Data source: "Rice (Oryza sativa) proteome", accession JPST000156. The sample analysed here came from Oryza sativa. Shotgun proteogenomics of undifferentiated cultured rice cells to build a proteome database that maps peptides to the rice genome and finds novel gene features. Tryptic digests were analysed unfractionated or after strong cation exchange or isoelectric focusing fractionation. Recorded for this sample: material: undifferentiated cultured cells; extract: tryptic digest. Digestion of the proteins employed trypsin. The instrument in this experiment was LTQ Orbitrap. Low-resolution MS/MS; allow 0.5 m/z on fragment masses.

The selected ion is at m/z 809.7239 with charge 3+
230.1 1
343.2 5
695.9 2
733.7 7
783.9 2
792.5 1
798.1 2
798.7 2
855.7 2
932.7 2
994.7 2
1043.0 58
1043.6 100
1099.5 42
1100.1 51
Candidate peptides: {"TQLPYDYYFLDYC(+57.02)KPEAIK": "60%"}
Annotated peaks: 230.1 b2, 343.2 b3, 733.7 y17+++, 994.7 y15++, 1043.0 y16++, 1099.5 y17++